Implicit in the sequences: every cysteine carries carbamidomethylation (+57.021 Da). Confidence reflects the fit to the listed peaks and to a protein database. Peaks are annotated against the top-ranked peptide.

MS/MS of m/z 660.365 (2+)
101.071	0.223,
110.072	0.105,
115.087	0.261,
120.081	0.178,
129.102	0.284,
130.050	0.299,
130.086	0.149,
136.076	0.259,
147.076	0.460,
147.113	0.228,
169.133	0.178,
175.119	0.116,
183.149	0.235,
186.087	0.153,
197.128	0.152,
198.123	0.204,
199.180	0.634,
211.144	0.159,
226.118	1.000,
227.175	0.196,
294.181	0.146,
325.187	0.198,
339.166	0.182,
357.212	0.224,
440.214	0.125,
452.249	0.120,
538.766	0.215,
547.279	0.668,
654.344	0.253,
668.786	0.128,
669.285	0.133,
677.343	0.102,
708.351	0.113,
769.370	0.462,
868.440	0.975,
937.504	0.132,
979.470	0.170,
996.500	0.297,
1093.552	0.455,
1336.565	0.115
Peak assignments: 147.113 -> y(1) +K, 294.181 -> y(2) +F, 452.249 -> y(4) +GT, 654.344 -> y(6) +TT, 769.370 -> y(7) +D, 868.440 -> y(8) +V, 996.500 -> y(9) +Q, 1093.552 -> y(10) +P, 547.279 -> y(10)^2+, 227.175 -> b(2) +LL, 129.102 -> y(1)-18, 130.086 -> y(1)-17, 979.470 -> y(9)-17, 538.766 -> y(10)-17^2+, 199.180 -> a(2), 183.149 -> internal-LP-28, 198.123 -> internal-PQ-28, 211.144 -> internal-LP, 226.118 -> internal-PQ, 325.187 -> internal-PQV, 440.214 -> internal-PQVD, 101.071 -> immonium Q, 120.081 -> immonium F
Peptide call: LLPQVDTTGTFK
Estimated probability: 0.99
Alternative assignments: -
Modified residues: none
Elemental formula: C60H98N14O19
Monoisotopic mass: 1318.7133 Da
Bonds covered: 8 of 11
Organism: Mus musculus
Order not shown by the fragments: G9-T10

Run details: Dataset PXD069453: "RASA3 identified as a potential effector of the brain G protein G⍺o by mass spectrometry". The sample under study is from Mus musculus. Sample conditions: material: whole brain lysate immunoprecipitate; treatment: anti-Gαo IP, GDP; dose: 100 µM nucleotide; extract: gel plug in-gel tryptic digest. Protein cleavage by trypsin. The spectra were recorded on Q Exactive Plus.